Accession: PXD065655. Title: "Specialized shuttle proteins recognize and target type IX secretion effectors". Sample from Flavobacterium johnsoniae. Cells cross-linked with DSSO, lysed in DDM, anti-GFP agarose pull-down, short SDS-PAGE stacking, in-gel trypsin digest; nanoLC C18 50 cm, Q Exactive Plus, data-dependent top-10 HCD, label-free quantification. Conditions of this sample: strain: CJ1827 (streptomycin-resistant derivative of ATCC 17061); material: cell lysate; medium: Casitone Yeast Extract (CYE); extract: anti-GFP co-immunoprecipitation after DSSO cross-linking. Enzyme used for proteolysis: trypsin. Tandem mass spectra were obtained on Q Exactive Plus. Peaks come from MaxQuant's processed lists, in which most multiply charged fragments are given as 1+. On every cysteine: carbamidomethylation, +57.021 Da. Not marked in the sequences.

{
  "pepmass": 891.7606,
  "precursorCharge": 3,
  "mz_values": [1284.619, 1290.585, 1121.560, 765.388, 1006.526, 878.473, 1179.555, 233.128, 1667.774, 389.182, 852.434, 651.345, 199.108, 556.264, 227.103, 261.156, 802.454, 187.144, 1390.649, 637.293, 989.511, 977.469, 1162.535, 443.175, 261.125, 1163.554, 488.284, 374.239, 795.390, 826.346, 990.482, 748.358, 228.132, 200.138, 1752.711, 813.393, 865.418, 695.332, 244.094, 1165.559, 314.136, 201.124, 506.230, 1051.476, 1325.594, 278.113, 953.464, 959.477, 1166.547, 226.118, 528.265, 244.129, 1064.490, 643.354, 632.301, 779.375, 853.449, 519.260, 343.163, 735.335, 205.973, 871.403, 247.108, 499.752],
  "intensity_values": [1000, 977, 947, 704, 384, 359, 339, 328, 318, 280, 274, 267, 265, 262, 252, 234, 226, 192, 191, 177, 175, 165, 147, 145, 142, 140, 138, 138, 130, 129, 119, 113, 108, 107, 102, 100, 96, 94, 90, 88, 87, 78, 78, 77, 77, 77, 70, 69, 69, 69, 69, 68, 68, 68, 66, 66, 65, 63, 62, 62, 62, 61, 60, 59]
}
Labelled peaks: y2+ +NK = 261.156, y3+ +L = 374.239, y4+ +N = 488.284, y5+ +Y = 651.345, y6+ +N = 765.388, y7+ +L = 878.473, y8+ +Q = 1006.526, y9+ +D = 1121.560, y10+ +Y = 1284.619, b2+ +PE = 227.103, b3+ +S = 314.136, b4+ +E = 443.175, b5+ +L = 556.264, b7+ +KE = 813.393, b10+ +YGE = 1162.535, b11+ +Q = 1290.585, b12++ +V = 695.332, y2-NH3+ = 244.129, y6-NH3+ = 748.358, y8-NH3+ = 989.511, b7-H2O+ = 795.390, b11-NH3++ = 637.293, a2+ = 199.108, a5+ = 528.265, internal QV-CO = 200.138, internal QV = 228.132, internal DQ = 244.094, internal NY = 278.113, internal QLNY = 519.260
Candidates, best first:
* PESELKEYGEQVYDQLNYNLNK, probability 99%
Molecular formula: C118H177N29O42
Mass error: -0.2 ppm
Explained intensity: 63%
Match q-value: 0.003
Organism: Flavobacterium johnsoniae
Neutral mass: 2672.260 Da
Order not fixed by the main ion series: P1-E2, K6-E7, Y8-E10, N21-K22